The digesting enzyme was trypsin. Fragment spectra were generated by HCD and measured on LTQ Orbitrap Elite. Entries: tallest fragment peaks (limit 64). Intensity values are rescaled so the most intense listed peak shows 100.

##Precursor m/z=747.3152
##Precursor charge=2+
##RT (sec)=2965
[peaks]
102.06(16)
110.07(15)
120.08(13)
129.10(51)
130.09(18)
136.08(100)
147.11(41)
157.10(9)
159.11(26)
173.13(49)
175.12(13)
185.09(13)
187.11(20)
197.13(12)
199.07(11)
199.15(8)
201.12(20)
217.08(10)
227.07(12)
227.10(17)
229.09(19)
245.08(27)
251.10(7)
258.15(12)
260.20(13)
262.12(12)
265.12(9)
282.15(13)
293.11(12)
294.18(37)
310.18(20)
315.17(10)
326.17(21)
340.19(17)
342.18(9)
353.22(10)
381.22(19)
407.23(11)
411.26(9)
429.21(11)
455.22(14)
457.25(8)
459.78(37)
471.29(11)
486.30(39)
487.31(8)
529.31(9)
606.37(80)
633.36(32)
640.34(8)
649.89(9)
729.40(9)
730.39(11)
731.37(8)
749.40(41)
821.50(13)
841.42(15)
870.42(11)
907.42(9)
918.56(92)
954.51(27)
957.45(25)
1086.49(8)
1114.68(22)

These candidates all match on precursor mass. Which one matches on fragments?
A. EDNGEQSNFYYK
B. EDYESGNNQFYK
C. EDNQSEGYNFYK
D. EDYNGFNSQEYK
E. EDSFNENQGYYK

B fits best. Matches (b and y ions) = 3 for A, 7 for B, 4 for C, 4 for D and 3 for E.

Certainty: high, 99%
Ion assignments: 102.06 is a1 | 120.08 is Imm-F | 129.10 is y1-18 | 130.09 is y1-17 | 136.08 is Imm-Y | 147.11 is y1 | 217.08 is a2 | 227.07 is b2-18 | 245.08 is b2 | 310.18 is y2 | 457.25 is y3 | 870.42 is y7 | 957.45 is y8 | 1086.49 is y9